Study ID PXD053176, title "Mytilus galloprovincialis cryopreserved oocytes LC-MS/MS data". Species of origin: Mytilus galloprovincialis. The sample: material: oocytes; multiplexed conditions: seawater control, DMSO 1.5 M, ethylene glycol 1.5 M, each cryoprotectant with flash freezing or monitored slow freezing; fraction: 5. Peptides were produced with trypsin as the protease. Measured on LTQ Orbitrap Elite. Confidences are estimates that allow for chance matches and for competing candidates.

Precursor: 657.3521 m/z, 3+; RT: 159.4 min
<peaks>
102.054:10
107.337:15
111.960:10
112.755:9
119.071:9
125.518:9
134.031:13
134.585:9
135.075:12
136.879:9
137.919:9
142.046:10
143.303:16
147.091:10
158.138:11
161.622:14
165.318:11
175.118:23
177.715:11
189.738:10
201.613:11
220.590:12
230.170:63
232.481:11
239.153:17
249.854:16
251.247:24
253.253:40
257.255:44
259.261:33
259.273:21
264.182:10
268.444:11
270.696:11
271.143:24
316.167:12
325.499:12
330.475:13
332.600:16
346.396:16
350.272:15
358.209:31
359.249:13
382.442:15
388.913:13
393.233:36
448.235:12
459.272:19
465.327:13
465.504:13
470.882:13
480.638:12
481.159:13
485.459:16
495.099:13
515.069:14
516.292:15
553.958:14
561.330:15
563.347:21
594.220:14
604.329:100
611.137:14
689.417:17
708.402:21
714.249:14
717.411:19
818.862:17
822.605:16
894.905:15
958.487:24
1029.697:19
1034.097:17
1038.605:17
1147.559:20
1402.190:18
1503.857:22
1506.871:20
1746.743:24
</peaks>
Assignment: (tmt)-YPNIVDETTFSVLSR 90%
Modifications: a TMT 6/10/11-plex tag on the N-terminus | Monoisotopic mass: 1969.0359 Da | Matched intensity: 24% | Bonds covered: 6 of 14 | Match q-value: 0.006 | Observed mass: 1969.034 Da | Order not fixed by the main ion series: P2-N3, V5-T9, S11-S14
Annotated peaks: 175.118 is y1; 561.330 is y5; 708.402 is y6; 393.233 is b1; 604.329 is b3; 717.411 is b4; 358.209 is y3-NH3; 689.417 is a4; 102.054 is imm E; 230.170 is whole tag